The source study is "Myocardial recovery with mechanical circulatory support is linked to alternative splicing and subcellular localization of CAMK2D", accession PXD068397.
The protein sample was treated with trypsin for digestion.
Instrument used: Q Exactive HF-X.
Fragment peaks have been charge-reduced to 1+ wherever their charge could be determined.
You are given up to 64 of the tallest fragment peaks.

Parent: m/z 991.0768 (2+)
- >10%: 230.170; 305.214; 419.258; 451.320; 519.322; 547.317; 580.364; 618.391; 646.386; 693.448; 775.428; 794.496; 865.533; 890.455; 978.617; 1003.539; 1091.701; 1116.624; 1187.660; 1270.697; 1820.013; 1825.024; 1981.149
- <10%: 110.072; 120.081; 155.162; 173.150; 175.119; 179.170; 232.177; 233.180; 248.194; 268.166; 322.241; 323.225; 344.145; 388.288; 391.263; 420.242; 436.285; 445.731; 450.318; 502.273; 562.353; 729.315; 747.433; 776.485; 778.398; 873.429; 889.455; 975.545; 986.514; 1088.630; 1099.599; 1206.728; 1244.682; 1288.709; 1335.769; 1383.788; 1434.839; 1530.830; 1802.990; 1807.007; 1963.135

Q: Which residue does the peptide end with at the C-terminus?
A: K = lysine.

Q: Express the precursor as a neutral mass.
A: 1980.139 Da [(m/z − 1.00728) × 2].

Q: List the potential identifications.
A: [TMTpro]-NQVEDLLATLEK[TMTpro], firm, 99%

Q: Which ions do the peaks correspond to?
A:
intact tag 305.214
int(VED) 344.145
a1 391.263
b1 419.258
y1 451.320
a2 519.322
b2 547.317
y2-H2O 562.353
y2 580.364
a3 618.391
b3 646.386
y3 693.448
a4 747.433
b4 775.428
y4-H2O 776.485
y4 794.496
y5 865.533
b5-NH3 873.429
b5 890.455
a6 975.545
y6 978.617
b6-NH3 986.514
b6 1003.539
a7 1088.630
y7 1091.701
b7-NH3 1099.599
b7 1116.624
b8 1187.660
y8 1206.728
b9-H2O 1270.697
b9 1288.709
y9 1335.769
b10-H2O 1383.788
y10 1434.839
b11 1530.830
precursor 1981.149

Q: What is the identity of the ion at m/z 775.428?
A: The signal at m/z 775.428 corresponds to b4, namely the first 4 residues (NQVE), charge 1+.